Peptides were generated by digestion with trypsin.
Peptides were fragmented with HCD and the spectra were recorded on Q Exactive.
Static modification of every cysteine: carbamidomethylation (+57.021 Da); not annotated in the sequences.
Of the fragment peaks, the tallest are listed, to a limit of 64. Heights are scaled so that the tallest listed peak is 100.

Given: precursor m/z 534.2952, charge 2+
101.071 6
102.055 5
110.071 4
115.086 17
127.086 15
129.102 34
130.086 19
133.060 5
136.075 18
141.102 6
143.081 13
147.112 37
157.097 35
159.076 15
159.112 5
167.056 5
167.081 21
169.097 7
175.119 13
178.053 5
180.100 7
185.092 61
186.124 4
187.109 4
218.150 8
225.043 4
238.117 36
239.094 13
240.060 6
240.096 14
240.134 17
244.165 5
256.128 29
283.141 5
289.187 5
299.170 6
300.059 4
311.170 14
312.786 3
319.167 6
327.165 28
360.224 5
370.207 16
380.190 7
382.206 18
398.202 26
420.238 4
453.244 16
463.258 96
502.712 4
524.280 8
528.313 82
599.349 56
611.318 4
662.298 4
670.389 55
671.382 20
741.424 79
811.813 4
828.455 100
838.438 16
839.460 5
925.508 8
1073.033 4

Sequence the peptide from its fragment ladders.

The uncharged mass of the precursor at m/z 534.2952 (2+) is 1066.576 Da.

y ladder from the C-terminus, baseline water + proton = 19.018:
y1 147.112: +128.094 = K
y2 218.150: +71.038 = A
y3 289.187: +71.037 = A
y4 360.224: +71.037 = A
y6 528.313: +168.089 = a gap that could be A + P
y7 599.349: +71.036 = A
y8 670.389: +71.040 = A
y9 741.424: +71.035 = A
y10 828.455: +87.031 = S
y11 925.508: +97.053 = P
Step from the last y ion to MH+: 142.08 = a mass that would fit A + A

b-ion ladder, read starting at the N-terminus, from a single proton (1.007):
b2 143.081: +142.074 = a mass that would fit A + A
b3 240.134: +97.053 = P
b4 327.165: +87.031 = S
b5 398.202: +71.037 = A

These singly charged ions give only part of the sequence: [142.074]PSAAA[168.089]AAAK.

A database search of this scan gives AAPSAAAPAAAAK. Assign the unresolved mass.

Gap 142.074 -> AA (142.074)
Gap 168.089 -> PA (168.090)
The whole peptide comes to 1066.577 Da, against 1066.576 measured.

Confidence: very strong
Annotation:
* 147.112 = y1
* 218.150 = y2
* 289.187 = y3
* 360.224 = y4
* 528.313 = y6
* 599.349 = y7
* 670.389 = y8
* 741.424 = y9
* 828.455 = y10
* 925.508 = y11
* 463.258 = y11^2+
* 143.081 = b2
* 240.134 = b3
* 327.165 = b4
* 398.202 = b5
* 129.102 = y1-H2O
* 130.086 = y1-NH3
* 380.190 = b5-H2O
* 115.086 = a2
* 299.170 = a4
* 370.207 = a5
* 141.102 = int(AP-CO)
* 157.097 = int(PS-CO)
* 159.076 = int(SA)
* 167.081 = int(PS-H2O)
* 169.097 = int(AP)
* 185.092 = int(PS)
* 238.117 = int(APS-H2O)
* 256.128 = int(APS)
* 311.170 = int(AAAP)
* 382.206 = int(PAAAA)